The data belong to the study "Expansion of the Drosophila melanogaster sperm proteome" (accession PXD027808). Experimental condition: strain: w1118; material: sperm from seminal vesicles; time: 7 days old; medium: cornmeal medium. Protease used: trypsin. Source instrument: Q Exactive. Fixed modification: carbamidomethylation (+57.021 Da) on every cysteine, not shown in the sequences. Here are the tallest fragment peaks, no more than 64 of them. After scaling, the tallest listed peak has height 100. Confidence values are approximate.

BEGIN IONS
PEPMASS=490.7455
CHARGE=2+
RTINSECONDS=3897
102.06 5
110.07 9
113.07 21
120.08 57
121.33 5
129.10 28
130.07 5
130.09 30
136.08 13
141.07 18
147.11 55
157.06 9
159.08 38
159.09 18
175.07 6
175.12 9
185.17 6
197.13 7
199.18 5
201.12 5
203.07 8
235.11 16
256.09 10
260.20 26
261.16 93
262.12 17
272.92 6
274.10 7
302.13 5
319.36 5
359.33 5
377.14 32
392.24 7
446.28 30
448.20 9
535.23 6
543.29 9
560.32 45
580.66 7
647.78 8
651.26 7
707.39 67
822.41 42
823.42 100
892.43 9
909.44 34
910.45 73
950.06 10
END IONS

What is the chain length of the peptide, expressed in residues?
Number of residues: 8.

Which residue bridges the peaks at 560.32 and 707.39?
A gap of 147.07 fits phenylalanine (F), residue mass 147.07.

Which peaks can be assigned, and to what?
147.11 [y1 +K] | 260.20 [y2 +L] | 446.28 [y3 +W] | 560.32 [y4 +N] | 707.39 [y5 +F] | 822.41 [y6 +D] | 909.44 [y7 +S] | 159.08 [b2 +AS] | 274.10 [b3 +D] | 129.10 [y1-H2O] | 130.09 [y1-NH3] | 543.29 [y4-NH3] | 141.07 [b2-H2O] | 256.09 [b3-H2O] | 175.07 [int SD-CO] | 203.07 [int SD] | 262.12 [int FN] | 377.14 [int DFN] | 448.20 [int FNW] | 120.08 [F immonium] | 159.09 [W immonium]

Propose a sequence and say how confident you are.
ASDFNWLK [99%]